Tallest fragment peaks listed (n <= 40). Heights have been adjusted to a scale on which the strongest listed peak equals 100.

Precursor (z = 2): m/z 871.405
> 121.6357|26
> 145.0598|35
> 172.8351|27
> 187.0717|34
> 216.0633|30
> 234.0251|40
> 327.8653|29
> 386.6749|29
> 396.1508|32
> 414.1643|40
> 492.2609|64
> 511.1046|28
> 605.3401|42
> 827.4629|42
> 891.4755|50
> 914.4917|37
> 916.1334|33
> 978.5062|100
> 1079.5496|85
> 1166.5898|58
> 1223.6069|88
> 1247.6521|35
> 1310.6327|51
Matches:
  SGEGTSGSTSGTQLGM[Oxidation]LR (confidence 99%)
Chemical formula: C67H116N22O30S
Monoisotopic mass: 1740.7948 Da
Share of listed intensity explained: 62%
From protein: Large ribosomal subunit protein bL25 beta domain-containing protein (CHLRE_02g081450v5, A0A2K3E0K7)
Location: 232-249
Protein's organism: Chlamydomonas reinhardtii
Precursor neutral mass: 1740.795 Da
Order taken from the database: S1-G2, E3-T5, G11-Q13, G15-R18
Peak identities:
145.06,b2
187.07,int(GE)
414.16,b5-H2O
492.26,y4
605.34,y5
891.48,y8
978.51,y9
1079.55,y10
1166.59,y11
1223.61,y12
1310.63,y13

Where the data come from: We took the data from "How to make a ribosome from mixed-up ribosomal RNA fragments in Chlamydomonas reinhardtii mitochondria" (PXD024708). In terms of species, the sample is from Chlamydomonas reinhardtii. The study characterises the mitochondrial ribosome of the green alga Chlamydomonas reinhardtii by biochemistry, cryo-EM, cryo-ET and amiRNA knockdowns. Mitoribosomes were isolated from purified mitochondria by sucrose density gradients, and gradient fractions were analysed by nanoLC-MS/MS to identify their protein composition. Only one run is deposited here. Protein digestion was performed with trypsin. Which instrument? Q Exactive.